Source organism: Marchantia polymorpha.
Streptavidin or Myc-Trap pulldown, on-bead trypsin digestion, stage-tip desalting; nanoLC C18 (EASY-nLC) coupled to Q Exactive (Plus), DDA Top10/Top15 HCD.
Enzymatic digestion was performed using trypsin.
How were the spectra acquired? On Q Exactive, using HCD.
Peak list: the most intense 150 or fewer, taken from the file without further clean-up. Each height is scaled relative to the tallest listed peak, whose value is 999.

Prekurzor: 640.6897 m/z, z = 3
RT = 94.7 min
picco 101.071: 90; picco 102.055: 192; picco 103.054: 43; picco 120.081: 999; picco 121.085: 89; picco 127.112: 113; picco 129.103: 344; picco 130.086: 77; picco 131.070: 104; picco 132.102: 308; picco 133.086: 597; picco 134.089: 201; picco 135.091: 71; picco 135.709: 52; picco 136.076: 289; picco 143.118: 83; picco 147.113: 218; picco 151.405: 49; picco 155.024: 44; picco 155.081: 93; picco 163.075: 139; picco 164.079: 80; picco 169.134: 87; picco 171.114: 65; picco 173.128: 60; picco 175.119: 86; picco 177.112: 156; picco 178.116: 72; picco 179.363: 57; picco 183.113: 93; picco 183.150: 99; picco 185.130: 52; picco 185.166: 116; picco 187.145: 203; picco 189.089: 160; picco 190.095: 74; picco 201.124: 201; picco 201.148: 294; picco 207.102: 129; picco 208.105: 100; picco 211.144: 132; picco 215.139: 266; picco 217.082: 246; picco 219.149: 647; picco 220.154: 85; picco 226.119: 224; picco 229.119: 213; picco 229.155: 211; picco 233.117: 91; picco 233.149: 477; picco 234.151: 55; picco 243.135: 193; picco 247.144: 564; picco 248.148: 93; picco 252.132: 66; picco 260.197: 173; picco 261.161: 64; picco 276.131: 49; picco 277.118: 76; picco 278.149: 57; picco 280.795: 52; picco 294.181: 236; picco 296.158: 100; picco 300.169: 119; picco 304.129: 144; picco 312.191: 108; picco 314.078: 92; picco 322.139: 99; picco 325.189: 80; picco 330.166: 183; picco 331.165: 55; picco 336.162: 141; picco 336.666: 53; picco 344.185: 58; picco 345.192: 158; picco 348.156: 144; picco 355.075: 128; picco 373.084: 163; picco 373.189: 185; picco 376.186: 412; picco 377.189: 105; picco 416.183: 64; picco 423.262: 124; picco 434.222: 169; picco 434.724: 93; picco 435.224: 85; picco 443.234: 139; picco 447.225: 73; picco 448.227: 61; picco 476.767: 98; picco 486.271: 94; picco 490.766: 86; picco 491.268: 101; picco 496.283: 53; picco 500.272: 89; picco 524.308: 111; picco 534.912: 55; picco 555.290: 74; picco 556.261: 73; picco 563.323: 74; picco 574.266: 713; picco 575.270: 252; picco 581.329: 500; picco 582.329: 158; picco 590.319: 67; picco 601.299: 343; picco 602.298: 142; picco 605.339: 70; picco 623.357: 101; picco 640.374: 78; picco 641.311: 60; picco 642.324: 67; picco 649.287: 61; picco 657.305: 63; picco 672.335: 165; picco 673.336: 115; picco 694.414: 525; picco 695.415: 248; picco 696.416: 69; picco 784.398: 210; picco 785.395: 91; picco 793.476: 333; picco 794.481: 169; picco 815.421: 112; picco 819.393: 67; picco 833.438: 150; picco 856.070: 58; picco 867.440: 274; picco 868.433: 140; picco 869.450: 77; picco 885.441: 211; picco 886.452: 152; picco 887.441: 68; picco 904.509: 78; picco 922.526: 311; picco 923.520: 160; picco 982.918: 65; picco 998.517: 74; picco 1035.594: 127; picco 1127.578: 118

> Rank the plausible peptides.
- KC[Carbamidomethyl]DGLPLTLEVIGTYLK (99%)

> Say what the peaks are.
mz,ion
147.113,y1
260.197,y2
423.262,y3
524.308,y4
581.329,y5
694.414,y6
793.476,y7
922.526,y8
574.266,b5
336.162,b6^2
784.398,b7
885.441,b8
443.234,b8^2
1127.578,b10
129.103,y1-18
130.086,y1-17
563.323,y5-18
904.509,y8-18
556.261,b5-18
867.440,b8-18
434.222,b8-18^2
490.766,b9-18^2
555.290,b10-18^2
294.181,int. PLT-18
304.129,int. GTY-18
312.191,int. PLT
322.139,int. GTY
435.224,int. IGTY
102.055,Imm-E
136.076,Imm-Y
336.666,b6^2 iso1
434.724,b8-18^2 iso1
491.268,b9-18^2 iso1
575.270,b5 iso1
582.329,y5 iso1
695.415,y6 iso1
696.416,y6 iso2
785.395,b7 iso1
794.481,y7 iso1

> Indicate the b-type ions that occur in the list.
b5, b6, b7, b8 and b10.

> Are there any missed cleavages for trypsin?
The peptide has 1, after K1.

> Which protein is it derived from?
NB-ARC domain-containing protein (Mp_4g22030, A0AAF6BCH4), residues 492 to 508 (other genes whose proteins hold it: 2).

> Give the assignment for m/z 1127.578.
m/z: 1127.578 | Ion: b10 | Description: the first 10 residues (KCDGLPLTLE), charge 1+